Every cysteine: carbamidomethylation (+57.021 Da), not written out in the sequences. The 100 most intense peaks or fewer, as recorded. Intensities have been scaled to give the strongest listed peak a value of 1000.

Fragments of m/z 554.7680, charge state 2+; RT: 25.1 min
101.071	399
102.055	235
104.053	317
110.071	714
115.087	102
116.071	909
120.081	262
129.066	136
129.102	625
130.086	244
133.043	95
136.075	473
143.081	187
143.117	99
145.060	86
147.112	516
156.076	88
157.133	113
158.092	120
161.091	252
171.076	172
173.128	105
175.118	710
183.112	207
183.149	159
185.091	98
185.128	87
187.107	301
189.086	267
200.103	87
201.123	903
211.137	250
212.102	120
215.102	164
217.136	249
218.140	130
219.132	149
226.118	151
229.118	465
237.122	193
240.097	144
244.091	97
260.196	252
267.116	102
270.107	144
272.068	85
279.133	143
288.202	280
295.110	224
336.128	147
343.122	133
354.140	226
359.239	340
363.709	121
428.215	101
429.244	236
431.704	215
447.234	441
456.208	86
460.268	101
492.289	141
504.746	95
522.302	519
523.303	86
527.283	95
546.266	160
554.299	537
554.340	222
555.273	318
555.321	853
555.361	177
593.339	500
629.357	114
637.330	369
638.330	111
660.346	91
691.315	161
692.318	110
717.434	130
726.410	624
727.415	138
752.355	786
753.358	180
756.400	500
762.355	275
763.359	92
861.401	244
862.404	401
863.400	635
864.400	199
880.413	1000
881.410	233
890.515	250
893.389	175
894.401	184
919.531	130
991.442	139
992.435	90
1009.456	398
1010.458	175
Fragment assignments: 175.118 [y1]; 288.202 [y2]; 359.239 [y3]; 522.302 [y4]; 637.330 [y5]; 752.355 [y6]; 880.413 [y7]; 1009.456 [y8]; 229.118 [b2]; 158.092 [y1-NH3]; 862.404 [y7-H2O]; 431.704 [y7-H2O²⁺]; 991.442 [y8-H2O]; 201.123 [a2]; 101.071 [imm. Q]; 102.055 [imm. E]; 136.075 [imm. Y]; 523.303 [y4 M+1]; 638.330 [y5 M+1]; 753.358 [y6 M+1]; 881.410 [y7 M+1]; 1010.458 [y8 M+1]
Possible peptides: {"VEQDDYALR": "confident, 99%"}
PTMs: none
Mass error: +1.6 ppm
Matched intensity: 33%
Bond coverage: 8 of 8
From protein: Trifunctional enzyme subunit beta, mitochondrial (LOC116287320, A0A6P8HB05)
Order taken from the database: none

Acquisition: Species sampled: Actinia fragacea. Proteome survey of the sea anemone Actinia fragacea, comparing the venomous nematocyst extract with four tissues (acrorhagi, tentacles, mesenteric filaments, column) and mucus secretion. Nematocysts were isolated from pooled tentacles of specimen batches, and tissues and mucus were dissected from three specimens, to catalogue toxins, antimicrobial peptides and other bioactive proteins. The sample: material: nematocysts; extract: SDT buffer protein extract, trypsin digest. Digested with trypsin. Acquisition was done on Q Exactive HF.